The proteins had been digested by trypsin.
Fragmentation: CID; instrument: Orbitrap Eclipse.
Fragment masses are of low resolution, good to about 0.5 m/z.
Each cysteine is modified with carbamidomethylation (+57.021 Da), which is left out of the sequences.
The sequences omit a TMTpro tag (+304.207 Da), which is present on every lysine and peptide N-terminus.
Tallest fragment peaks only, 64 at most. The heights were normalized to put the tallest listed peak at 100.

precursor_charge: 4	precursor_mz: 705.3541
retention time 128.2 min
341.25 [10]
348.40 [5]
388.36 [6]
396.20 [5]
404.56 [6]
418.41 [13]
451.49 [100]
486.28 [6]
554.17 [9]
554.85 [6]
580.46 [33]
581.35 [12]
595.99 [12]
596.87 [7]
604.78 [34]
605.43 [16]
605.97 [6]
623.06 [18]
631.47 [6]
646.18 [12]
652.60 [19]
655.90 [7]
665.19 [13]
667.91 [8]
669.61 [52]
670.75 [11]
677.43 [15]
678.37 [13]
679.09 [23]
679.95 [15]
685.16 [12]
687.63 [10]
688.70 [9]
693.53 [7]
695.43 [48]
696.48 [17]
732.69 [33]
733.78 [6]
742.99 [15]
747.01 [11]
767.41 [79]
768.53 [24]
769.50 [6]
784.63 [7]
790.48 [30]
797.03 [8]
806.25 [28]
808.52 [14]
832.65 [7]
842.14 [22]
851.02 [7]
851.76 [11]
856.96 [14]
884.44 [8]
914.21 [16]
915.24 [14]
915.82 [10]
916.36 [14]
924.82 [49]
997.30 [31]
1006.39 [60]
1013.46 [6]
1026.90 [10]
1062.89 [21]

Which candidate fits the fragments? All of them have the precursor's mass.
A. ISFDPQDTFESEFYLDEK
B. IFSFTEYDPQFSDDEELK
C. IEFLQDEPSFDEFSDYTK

It is A, ISFDPQDTFESEFYLDEK.

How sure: 0.99
Fragment assignments: {"348.40": "y3++", "418.41": "b1", "451.49": "y1", "486.28": "y5++", "580.46": "y2", "581.35": "y2 isotope", "652.60": "b3", "667.91": "y8++", "669.61": "b9-H2O++", "677.43": "y3-H2O", "695.43": "y3", "696.48": "y3 isotope", "732.69": "y9++", "742.99": "b10++", "767.41": "b4", "768.53": "b4 isotope", "790.48": "y4-H2O", "806.25": "y10++", "808.52": "y4", "842.14": "b12-H2O++", "851.02": "b12++", "914.21": "y12++", "924.82": "b13++", "997.30": "b14-H2O++", "1006.39": "b14++", "1026.90": "y14++", "1062.89": "b15++"}